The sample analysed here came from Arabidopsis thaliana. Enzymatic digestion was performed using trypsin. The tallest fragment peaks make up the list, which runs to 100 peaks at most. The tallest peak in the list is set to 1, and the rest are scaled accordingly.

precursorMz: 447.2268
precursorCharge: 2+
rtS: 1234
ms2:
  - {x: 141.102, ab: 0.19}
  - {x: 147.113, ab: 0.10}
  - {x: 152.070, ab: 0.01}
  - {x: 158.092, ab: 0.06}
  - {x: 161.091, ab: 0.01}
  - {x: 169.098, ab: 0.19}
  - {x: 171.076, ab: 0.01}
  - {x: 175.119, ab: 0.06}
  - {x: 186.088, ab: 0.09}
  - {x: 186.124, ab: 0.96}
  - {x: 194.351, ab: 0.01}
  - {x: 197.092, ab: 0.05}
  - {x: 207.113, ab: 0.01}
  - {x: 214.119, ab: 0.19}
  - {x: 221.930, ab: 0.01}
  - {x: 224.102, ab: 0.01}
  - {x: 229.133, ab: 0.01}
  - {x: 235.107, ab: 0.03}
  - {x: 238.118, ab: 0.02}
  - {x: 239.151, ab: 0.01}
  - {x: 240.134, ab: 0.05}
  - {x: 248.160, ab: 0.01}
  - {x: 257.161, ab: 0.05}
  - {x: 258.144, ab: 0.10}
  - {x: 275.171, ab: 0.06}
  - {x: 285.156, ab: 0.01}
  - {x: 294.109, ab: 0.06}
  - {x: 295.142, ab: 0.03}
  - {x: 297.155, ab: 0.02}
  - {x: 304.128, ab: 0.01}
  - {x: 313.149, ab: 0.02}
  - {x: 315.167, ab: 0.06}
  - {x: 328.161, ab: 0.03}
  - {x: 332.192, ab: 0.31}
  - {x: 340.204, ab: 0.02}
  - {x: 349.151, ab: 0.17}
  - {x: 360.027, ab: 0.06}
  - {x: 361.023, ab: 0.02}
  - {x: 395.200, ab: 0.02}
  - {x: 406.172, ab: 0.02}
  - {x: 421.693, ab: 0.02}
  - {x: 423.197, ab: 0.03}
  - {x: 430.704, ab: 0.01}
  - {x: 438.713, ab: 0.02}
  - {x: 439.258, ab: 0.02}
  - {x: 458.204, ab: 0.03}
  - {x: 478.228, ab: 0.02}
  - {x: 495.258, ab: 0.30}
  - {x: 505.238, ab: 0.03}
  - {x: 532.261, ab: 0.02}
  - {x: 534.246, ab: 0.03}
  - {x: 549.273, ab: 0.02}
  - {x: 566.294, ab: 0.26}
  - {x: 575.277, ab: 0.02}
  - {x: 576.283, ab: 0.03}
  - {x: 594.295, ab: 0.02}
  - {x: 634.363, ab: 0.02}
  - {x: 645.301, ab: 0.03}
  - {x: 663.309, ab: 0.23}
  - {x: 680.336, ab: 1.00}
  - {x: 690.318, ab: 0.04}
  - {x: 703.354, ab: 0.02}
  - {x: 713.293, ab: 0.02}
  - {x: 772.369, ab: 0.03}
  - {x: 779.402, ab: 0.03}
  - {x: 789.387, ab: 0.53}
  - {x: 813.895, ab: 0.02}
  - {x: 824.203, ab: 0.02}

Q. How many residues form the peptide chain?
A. 8 amino acid residues.

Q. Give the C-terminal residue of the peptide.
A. It is lysine (K).

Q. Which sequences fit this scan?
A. NVNAYGQK (firm)

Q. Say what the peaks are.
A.
| m/z | ion |
|---|---|
| 147.113 | y1 |
| 275.171 | y2 |
| 332.192 | y3 |
| 495.258 | y4 |
| 566.294 | y5 |
| 680.336 | y6 |
| 779.402 | y7 |
| 214.119 | b2 |
| 328.161 | b3 |
| 257.161 | y2-H2O |
| 258.144 | y2-NH3 |
| 315.167 | y3-NH3 |
| 478.228 | y4-NH3 |
| 549.273 | y5-NH3 |
| 663.309 | y6-NH3 |
| 197.092 | b2-NH3 |
| 186.124 | a2 |
| 438.713 | parent-NH3^2 |
| 158.092 | internal-NA-CO |
| 186.088 | internal-NA |
| 207.113 | internal-AY-CO |
| 235.107 | internal-AY |
| 285.156 | internal-VNA |
| 349.151 | internal-NAY |
| 406.172 | internal-NAYG |

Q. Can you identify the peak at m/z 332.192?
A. The peak at m/z 332.192 comes from y3, that is, the last 3 residues (GQK), charge 1+.

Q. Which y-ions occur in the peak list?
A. y1, y2, y3, y4, y5, y6 and y7.